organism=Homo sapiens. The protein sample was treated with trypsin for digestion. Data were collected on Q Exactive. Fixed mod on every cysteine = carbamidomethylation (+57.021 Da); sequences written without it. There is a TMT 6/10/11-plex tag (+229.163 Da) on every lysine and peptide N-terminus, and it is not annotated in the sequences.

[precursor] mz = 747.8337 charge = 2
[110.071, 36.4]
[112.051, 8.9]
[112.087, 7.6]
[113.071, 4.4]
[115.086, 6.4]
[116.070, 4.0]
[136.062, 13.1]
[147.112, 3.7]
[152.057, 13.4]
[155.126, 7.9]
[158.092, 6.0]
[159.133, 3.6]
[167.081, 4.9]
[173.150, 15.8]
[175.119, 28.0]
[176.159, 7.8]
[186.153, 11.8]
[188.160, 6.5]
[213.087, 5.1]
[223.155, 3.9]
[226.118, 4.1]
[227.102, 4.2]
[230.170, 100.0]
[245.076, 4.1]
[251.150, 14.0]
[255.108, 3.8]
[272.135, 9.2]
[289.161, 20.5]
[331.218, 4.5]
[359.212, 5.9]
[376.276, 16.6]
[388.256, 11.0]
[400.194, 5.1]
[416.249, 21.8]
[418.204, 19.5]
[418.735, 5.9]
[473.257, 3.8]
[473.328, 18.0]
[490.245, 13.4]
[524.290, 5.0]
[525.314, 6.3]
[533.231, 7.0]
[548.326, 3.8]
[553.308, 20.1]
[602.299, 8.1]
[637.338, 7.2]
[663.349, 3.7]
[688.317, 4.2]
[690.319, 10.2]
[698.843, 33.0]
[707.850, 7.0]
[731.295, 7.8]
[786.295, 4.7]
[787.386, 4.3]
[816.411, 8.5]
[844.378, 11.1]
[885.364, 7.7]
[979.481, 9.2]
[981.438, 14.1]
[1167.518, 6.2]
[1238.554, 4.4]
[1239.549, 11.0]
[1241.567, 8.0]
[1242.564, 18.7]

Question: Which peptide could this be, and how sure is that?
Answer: {"WHLS(ph)EDENR": 0.99}

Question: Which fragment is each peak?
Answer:
ion	m/z
imm(H)	110.071
imm(R-NH3)	112.087
y1-NH3	158.092
y1	175.119
whole tag	230.170
y2-NH3	272.135
y2	289.161
a1	388.256
y3-H2O	400.194
b1	416.249
y3	418.204
b6-H3PO4++	490.245
a2	525.314
y4	533.231
b2	553.308
precursor-H3PO4++	698.843
y6-H3PO4	731.295
y7-H3PO4	844.378
b6-H3PO4	979.481
y8-H3PO4	981.438

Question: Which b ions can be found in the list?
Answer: b1 and b2.

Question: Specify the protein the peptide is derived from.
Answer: Zinc finger and BTB domain-containing protein 8A (ZBTB8A, Q96BR9), residues 399 to 407.

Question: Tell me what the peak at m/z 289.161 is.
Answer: m/z 289.161 is identified as y2, representing the last 2 residues (NR), charge 1+.

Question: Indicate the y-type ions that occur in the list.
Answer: y1, y2, y3 and y4.